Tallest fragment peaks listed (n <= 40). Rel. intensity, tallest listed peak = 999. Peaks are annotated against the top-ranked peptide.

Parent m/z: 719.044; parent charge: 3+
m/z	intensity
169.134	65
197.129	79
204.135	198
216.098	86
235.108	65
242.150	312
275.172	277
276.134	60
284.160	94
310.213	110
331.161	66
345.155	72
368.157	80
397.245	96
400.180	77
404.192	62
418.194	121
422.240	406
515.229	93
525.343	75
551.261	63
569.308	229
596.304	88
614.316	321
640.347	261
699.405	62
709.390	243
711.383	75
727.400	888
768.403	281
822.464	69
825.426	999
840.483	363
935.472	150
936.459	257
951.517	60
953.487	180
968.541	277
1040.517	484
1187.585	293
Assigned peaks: int(PV-CO) (169.13), int(PV) (197.13), y2 (204.14), int(SQ) (216.10), int(FS) (235.11), int(LQ) (242.15), y3 (275.17), int(QF) (276.13), int(SPV) (284.16), int(PVI) (310.21), b3 (331.16), int(SPVI) (397.25), b4-H2O (400.18), b4 (418.19), y4 (422.24), y5 (569.31), b6-H2O (596.30), b6 (614.32), y6 (640.35), a7 (699.41), b7-H2O (709.39), y7 (711.38), b7 (727.40), y8 (768.40), y9 (825.43), b8 (840.48), y10-NH3 (936.46), b9-NH3 (951.52), y10 (953.49), b9 (968.54), y11 (1040.52), y12 (1187.59)
Ranking:
* DSKSPVILQFSQGGAAFFAGK: 0.99
PTMs: none | Chemical formula: C99H151N25O29 | Theoretical neutral mass: 2154.1110 Da | Matched intensity: 92% | Source protein: Fructose-bisphosphate aldolase (BJF96_g46, A0A2J8D910) | Position in protein: 53-73 | Order not shown by the fragments: D1-K3, P5-V6, G20-K21

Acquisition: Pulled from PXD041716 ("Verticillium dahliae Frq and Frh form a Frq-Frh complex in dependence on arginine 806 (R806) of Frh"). In terms of species, the sample is from Verticillium dahliae JR2. Sample details: strain: JR2; material: mycelium; medium: simulated xylem medium; time: 2 days; extract: GFP pull-down eluate. Enzyme used for proteolysis: trypsin. The peptides were measured on Q Exactive HF. Charge deconvolution was applied to those fragments whose charge was readable.